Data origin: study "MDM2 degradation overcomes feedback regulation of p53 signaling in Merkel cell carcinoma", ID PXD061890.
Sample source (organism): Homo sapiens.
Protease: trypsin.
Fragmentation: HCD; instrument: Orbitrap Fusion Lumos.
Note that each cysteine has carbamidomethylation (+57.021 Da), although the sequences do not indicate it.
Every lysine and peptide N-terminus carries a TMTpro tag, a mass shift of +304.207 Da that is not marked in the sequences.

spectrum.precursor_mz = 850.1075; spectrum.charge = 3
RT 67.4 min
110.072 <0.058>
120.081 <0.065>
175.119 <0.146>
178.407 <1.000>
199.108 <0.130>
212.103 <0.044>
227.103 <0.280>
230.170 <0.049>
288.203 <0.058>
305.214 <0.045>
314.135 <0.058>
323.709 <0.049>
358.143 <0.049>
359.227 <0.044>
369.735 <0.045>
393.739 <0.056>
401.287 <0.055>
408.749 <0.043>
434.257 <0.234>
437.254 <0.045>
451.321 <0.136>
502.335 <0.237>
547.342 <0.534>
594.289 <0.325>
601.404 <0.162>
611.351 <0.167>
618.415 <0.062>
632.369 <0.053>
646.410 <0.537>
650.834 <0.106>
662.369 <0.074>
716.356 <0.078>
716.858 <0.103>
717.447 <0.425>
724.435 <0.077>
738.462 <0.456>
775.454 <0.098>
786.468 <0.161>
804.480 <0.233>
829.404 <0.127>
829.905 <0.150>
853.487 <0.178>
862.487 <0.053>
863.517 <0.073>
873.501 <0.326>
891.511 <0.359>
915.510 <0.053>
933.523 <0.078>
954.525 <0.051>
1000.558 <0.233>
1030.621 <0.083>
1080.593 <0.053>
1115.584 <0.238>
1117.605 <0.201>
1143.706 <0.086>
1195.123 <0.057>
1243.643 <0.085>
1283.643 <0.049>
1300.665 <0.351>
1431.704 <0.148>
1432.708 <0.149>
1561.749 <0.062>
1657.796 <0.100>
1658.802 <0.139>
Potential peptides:
  ELVASSPEMGQDFDHVTLLR | 99%
Precursor mass error: +1.7 ppm
Bond coverage: 18 of 19
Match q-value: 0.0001
From protein: Spectrin beta chain, erythrocytic (SPTB, P11277)
Protein positions: 1710-1729
Protein's organism: Homo sapiens
Observed mass: 2547.301 Da
Residues whose order the peaks leave open: P7-E8
Fragment annotation: imm. H (110.07) | imm. F (120.08) | y(1) (175.12) | internal PE-CO (199.11) | internal PE (227.10) | y(2) (288.20) | cleaved tag (305.21) | internal SPE (314.14) | internal PEM (358.14) | y(6)++ (369.74) | y(3) (401.29) | b(1) (434.26) | y(4) (502.34) | b(2) (547.34) | y(5) (601.40) | a(3) (618.42) | b(3) (646.41) | y(11)++ (650.83) | y(12)++ (716.36) | y(12)++ iso1 (716.86) | b(4) (717.45) | y(6) (738.46) | b(5)-H2O (786.47) | b(5) (804.48) | y(14)++ (829.40) | y(14)++ iso1 (829.91) | y(7) (853.49) | a(6) (863.52) | b(6)-H2O (873.50) | b(6) (891.51) | y(8) (1000.56) | y(9) (1115.58) | b(8) (1117.61) | y(10) (1243.64) | y(11)-NH3 (1283.64) | y(11) (1300.67) | y(12) (1431.70) | y(12) iso1 (1432.71) | y(14) (1657.80) | y(14) iso1 (1658.80)